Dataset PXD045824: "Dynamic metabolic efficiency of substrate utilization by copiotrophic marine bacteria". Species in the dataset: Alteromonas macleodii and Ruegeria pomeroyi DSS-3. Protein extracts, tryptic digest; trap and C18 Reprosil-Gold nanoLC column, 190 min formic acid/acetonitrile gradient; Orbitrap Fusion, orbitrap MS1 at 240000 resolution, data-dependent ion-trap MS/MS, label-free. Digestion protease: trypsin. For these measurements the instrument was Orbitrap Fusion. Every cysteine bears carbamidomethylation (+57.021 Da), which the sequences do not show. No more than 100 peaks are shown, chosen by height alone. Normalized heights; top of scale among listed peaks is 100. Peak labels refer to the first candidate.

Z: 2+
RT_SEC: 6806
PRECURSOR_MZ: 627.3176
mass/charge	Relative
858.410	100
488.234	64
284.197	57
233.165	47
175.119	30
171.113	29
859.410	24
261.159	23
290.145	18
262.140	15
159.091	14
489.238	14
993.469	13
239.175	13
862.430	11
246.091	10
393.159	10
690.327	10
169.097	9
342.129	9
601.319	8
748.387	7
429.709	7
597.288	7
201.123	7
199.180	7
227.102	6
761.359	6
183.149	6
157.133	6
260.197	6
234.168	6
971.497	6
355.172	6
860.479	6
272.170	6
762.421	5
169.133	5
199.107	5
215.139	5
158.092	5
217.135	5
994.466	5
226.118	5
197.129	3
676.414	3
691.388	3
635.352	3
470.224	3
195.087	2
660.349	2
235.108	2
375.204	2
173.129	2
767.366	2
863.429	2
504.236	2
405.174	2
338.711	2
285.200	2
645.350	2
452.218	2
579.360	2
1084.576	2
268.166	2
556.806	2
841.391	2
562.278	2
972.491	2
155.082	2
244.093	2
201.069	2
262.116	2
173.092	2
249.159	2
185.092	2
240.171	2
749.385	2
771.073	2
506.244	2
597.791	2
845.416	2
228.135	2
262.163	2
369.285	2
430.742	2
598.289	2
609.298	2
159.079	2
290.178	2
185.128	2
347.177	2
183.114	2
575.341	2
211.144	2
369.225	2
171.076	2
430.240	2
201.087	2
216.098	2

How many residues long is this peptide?
10 residues long.

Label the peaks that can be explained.
262.140 [y2]; 488.234 [y4]; 601.319 [y5]; 748.387 [y6]; 862.430 [y7]; 993.469 [y8]; 261.159 [b2]; 506.244 [b4]; 470.224 [y4-H2O]; 233.165 [a2]; 342.129 [int. PED]; 375.204 [int. NFL]; 393.159 [int. MNF]; 234.168 [a2 M+1]; 262.163 [b2 M+1]; 489.238 [y4 M+1]; 749.385 [y6 M+1]; 863.429 [y7 M+1]; 994.466 [y8 M+1]

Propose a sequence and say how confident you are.
FLMNFLPEDK (99%)
Probably mixed in: GILIPAWVDDR (2+), giving 171.113 [b2]; 175.119 [y1]; 284.197 [b3]; 290.145 [y2]; 405.174 [y3]; 761.359 [y6]; 858.410 [y7]; 971.497 [y8]; 1084.576 [y9]